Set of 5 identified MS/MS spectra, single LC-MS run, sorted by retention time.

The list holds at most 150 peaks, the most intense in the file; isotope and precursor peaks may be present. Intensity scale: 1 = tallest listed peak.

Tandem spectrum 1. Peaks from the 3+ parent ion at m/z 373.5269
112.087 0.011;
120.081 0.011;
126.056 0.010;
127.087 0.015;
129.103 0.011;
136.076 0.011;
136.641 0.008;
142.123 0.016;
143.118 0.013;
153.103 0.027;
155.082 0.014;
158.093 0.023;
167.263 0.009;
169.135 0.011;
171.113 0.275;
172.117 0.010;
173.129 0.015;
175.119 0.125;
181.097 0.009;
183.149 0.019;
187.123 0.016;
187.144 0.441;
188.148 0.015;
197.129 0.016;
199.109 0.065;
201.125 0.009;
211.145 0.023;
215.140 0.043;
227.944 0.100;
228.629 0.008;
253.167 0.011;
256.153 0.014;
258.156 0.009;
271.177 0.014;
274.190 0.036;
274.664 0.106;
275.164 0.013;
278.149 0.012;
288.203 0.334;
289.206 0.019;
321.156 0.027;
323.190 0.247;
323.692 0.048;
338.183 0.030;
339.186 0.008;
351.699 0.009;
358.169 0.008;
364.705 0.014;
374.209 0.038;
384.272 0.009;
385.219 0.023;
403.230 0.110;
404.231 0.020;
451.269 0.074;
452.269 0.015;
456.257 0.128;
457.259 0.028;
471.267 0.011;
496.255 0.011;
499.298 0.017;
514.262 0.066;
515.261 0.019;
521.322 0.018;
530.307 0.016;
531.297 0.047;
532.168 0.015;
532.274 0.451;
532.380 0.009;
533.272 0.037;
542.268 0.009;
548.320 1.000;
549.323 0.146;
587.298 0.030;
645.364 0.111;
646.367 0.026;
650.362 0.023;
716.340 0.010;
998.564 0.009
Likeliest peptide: LRADMEEVR
Probability correct: 0.99
Alternatives: none
Theoretical neutral mass: 1117.5550 Da | Error: +3.5 ppm | Bond coverage: 5 of 8 | Taxon: Heterocephalus glaber | Precursor neutral mass: 1117.559 Da
Peak identities: 175.119 y1, 274.190 y2, 403.230 y3, 532.274 y4, 456.257 b4, 228.629 b4^2, 587.298 b5, 716.340 b6, 158.093 y1-17, 385.219 y3-18, 514.262 y4-18, 253.167 b2-17, 127.087 b2-17^2, 112.087 imm(R-17), 404.231 y3 M+1, 457.259 b4 M+1, 515.261 y4-18 M+1, 533.272 y4 M+1

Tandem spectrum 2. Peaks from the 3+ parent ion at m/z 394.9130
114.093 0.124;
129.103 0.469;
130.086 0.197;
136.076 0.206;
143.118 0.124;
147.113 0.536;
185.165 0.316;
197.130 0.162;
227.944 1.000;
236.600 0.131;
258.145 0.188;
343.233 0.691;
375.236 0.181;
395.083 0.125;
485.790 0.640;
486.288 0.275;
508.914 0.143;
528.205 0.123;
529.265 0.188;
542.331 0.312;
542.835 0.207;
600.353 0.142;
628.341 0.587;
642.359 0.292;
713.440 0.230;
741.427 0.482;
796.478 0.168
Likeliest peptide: VLSRGEVVPVK
Probability correct: 0.95
Alternatives: none
Theoretical neutral mass: 1181.7132 Da | Error: +3.3 ppm | Bond coverage: 6 of 10 | Precursor neutral mass: 1181.717 Da
Peak identities: 147.113 y1, 343.233 y3, 485.790 y9^2, 542.331 y10^2, 642.359 b6, 741.427 b7, 129.103 y1-18, 130.086 y1-17, 185.165 a2, 197.130 internal VP, 486.288 y9^2 M+1, 542.835 y10^2 M+1

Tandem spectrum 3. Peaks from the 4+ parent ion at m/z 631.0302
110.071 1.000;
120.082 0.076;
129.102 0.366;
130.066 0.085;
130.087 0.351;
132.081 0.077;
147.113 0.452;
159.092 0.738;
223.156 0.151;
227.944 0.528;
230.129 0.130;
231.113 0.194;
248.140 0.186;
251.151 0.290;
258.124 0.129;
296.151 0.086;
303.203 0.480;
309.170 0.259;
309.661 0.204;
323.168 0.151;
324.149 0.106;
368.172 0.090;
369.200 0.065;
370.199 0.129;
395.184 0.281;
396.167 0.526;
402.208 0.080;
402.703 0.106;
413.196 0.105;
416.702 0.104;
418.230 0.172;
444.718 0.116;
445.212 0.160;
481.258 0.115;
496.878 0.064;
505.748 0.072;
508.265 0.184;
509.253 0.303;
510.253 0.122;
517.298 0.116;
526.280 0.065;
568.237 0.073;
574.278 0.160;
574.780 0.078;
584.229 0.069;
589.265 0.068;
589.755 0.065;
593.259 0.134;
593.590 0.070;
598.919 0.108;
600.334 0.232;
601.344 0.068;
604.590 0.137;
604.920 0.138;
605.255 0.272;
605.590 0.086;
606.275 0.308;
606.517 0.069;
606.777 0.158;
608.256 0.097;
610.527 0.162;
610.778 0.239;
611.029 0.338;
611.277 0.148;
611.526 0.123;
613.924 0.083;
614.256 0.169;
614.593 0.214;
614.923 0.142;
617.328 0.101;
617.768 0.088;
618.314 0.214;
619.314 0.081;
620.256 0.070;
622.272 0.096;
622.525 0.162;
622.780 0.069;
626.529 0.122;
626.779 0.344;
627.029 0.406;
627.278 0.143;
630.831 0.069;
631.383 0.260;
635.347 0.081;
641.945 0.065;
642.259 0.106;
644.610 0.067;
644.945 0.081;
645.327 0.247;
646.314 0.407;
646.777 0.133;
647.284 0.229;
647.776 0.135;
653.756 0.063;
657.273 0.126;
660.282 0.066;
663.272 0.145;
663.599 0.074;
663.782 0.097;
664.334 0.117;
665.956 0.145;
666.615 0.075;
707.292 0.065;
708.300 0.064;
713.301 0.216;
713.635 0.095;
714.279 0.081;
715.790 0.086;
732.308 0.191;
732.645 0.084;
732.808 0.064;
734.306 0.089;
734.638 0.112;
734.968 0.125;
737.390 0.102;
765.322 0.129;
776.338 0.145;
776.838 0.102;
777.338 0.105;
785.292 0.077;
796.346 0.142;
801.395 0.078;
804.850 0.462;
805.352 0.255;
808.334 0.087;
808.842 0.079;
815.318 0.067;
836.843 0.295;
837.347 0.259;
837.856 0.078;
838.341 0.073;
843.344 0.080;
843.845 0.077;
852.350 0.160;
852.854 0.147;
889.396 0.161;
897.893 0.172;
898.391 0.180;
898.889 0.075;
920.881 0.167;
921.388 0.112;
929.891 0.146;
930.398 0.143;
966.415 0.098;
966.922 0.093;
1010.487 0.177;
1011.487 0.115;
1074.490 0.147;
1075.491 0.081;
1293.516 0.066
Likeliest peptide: QFHLHWGSSDDHGSEHM[Oxidation]VDGVK
Probability correct: 0.99
Alternatives: none
Theoretical neutral mass: 2520.0877 Da | Error: +1.6 ppm | Bond coverage: 15 of 21 | Precursor neutral mass: 2520.092 Da
Peak identities: 147.113 y1, 303.203 y3, 418.230 y4, 517.298 y5, 664.334 y6, 801.395 y7, 1074.490 y10, 606.275 y11^2, 663.782 y12^2, 808.334 y15^2, 836.843 y16^2, 929.891 y17^2, 620.256 y17^3, 665.956 y18^3, 413.196 b3, 526.280 b4, 796.346 b14^2, 129.102 y1-18, 130.087 y1-17, 600.334 y6-64, 737.390 y7-64, 1010.487 y10-64, 574.278 y11-64^2, 776.338 y15-64^2, 804.850 y16-64^2, 897.893 y17-64^2, 258.124 b2-18, 395.184 b3-18, 396.167 b3-17, 508.265 b4-18, 509.253 b4-17, 645.327 b5-18, 646.314 b5-17, 323.168 b5-18^2, 416.702 b6-17^2, 889.396 b7-17, 444.718 b7-18^2, 445.212 b7-17^2, 589.265 b10-18^2, 589.755 b10-17^2, 1293.516 b11-17, 646.777 b11-18^2, 715.790 b12-17^2, 852.350 b15-17^2, 920.881 b16-17^2, 248.140 a2, 626.529 precursor-18^4, 626.779 precursor-17^4, 223.156 internal HL-28, 251.151 internal HL, 110.071 imm(H), 120.082 imm(F), 159.092 imm(W), 510.253 b4-17 M+1, 574.780 y11-64^2 M+1, 606.777 y11^2 M+1, 627.029 precursor-17^4 M+1, 627.278 precursor-17^4 M+2, 776.838 y15-64^2 M+1, 777.338 y15-64^2 M+2, 805.352 y16-64^2 M+1, 808.842 y15^2 M+1, 837.347 y16^2 M+1, 837.856 y16^2 M+2, 852.854 b15-17^2 M+1, 898.391 y17-64^2 M+1, 898.889 y17-64^2 M+2, 921.388 b16-17^2 M+1, 930.398 y17^2 M+1, 1011.487 y10-64 M+1, 1075.491 y10 M+1

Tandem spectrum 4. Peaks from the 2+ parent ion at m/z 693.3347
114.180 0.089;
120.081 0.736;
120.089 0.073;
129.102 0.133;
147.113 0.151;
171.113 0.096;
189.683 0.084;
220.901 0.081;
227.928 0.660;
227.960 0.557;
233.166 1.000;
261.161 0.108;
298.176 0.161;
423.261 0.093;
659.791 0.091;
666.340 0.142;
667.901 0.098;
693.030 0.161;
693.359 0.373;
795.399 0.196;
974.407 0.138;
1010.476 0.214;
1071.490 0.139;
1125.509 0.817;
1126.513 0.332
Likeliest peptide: FIDSQEQDYIK
Probability correct: 0.95
Alternatives: none
Theoretical neutral mass: 1384.6511 Da | Error: +2.7 ppm | Bond coverage: 6 of 10 | Taxon: Heterocephalus glaber | Precursor neutral mass: 1384.655 Da
Peak identities: 147.113 y1, 423.261 y3, 666.340 y5, 795.399 y6, 1010.476 y8, 1125.509 y9, 261.161 b2, 129.102 y1-18, 233.166 a2, 120.081 imm(F), 1126.513 y9 M+1

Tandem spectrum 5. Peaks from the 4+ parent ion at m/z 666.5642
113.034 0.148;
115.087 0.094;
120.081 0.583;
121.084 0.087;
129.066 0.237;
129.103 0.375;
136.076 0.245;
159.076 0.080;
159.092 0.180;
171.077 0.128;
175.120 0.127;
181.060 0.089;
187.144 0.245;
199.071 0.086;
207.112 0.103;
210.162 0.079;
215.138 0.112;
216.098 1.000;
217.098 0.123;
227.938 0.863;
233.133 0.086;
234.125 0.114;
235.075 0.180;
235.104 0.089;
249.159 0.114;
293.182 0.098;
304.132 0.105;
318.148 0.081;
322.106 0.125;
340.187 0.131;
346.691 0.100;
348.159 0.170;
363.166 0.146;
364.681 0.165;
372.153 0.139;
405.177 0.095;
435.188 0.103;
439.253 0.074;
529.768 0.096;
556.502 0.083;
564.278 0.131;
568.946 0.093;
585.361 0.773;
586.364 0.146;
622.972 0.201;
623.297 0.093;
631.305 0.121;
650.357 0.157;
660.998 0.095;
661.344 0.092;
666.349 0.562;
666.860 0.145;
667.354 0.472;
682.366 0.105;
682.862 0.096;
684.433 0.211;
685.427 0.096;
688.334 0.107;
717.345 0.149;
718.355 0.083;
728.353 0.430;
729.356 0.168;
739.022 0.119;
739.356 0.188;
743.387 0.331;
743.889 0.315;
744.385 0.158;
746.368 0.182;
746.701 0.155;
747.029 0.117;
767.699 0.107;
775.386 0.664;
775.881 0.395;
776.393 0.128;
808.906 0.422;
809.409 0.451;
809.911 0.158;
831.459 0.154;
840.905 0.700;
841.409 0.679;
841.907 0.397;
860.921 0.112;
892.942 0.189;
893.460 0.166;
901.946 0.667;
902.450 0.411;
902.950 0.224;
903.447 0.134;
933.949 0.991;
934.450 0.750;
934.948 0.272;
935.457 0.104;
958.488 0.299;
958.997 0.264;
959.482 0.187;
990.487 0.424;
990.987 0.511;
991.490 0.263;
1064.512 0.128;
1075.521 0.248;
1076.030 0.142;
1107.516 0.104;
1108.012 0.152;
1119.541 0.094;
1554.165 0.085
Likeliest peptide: TNFSSM[Oxidation]LWMGEAREDSIKEIM[Oxidation]R
Probability correct: 0.99
Alternatives: none
Theoretical neutral mass: 2662.2189 Da | Error: +3.3 ppm | Bond coverage: 11 of 21 | Precursor neutral mass: 2662.228 Da
Peak identities: 175.120 y1, 564.278 y4, 346.691 y5^2, 682.366 y11^2, 775.386 y13^2, 840.905 y14^2, 933.949 y15^2, 622.972 y15^3, 990.487 y16^2, 1107.516 y18^2, 767.699 y19^3, 216.098 b2, 363.166 b3, 1119.541 y9-17, 650.357 y11-64^2, 743.387 y13-64^2, 808.906 y14-64^2, 901.946 y15-64^2, 958.488 y16-64^2, 1075.521 y18-64^2, 199.071 b2-17, 322.106 internal SSM[Oxidation], 348.159 internal SM[Oxidation]L, 435.188 internal SSM[Oxidation]L, 120.081 imm(F), 159.092 imm(W), 121.084 imm(F) M+1, 682.862 y11^2 M+1, 743.889 y13-64^2 M+1, 744.385 y13-64^2 M+2, 775.881 y13^2 M+1, 809.409 y14-64^2 M+1, 809.911 y14-64^2 M+2, 841.409 y14^2 M+1, 841.907 y14^2 M+2, 902.450 y15-64^2 M+1, 902.950 y15-64^2 M+2, 903.447 y15-64^2 M+3, 934.450 y15^2 M+1, 934.948 y15^2 M+2, 935.457 y15^2 M+3, 958.997 y16-64^2 M+1, 990.987 y16^2 M+1, 991.490 y16^2 M+2, 1076.030 y18-64^2 M+1, 1108.012 y18^2 M+1

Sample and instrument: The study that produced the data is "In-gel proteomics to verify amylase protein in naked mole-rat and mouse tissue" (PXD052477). Organisms in this study: Mus musculus and Heterocephalus glaber. Protease for the digest: trypsin. Setup: Orbitrap Exploris 480, HCD.